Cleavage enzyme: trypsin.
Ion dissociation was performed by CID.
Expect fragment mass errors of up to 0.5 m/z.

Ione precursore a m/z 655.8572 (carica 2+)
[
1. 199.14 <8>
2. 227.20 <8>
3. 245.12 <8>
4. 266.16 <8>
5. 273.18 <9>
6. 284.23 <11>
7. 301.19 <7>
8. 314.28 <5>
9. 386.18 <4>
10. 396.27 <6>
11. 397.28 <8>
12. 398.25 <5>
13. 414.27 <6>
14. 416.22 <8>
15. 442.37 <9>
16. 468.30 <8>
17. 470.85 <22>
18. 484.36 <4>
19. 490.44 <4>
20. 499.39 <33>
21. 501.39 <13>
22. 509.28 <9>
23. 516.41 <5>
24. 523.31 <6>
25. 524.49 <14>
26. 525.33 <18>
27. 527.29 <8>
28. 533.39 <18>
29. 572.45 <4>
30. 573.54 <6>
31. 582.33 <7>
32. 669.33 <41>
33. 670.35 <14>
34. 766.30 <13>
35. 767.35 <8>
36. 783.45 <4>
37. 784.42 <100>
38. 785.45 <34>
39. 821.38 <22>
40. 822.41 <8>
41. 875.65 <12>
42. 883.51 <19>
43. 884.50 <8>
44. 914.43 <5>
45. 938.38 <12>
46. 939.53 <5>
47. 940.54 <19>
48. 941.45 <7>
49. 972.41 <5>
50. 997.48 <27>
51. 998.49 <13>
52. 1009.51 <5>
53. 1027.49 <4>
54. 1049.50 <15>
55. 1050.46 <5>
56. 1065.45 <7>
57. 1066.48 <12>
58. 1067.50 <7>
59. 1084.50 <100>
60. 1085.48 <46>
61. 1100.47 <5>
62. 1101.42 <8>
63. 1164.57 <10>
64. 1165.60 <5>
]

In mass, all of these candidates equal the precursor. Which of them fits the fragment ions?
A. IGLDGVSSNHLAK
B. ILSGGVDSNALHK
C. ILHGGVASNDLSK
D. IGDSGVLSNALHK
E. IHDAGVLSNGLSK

It's B: ILSGGVDSNALHK. Matched fragment ions of the b and y series: 7 for A, 19 for B, 4 for C, 9 for D and 3 for E.

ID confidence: 0.99
Fragment matches: a2 = 199.14, b2 = 227.20, y2-H2O = 266.16, y2 = 284.23, b3 = 314.28, y3 = 397.28, y8++ = 442.37, y4 = 468.30, y9++ = 470.85, y10++ = 499.39, b6-H2O = 509.28, b6 = 527.29, y5 = 582.33, y6 = 669.33, y6 iso1 = 670.35, y7-H2O = 766.30, y7 = 784.42, y7 iso1 = 785.45, y8 = 883.51, y8 iso1 = 884.50, b10 = 914.43, y9 = 940.54, y9 iso1 = 941.45, y10 = 997.48, y10 iso1 = 998.49, b11-H2O = 1009.51, b11 = 1027.49, y11-H2O = 1066.48, y11 = 1084.50, y11 iso1 = 1085.48, b12 = 1164.57, b12 iso1 = 1165.60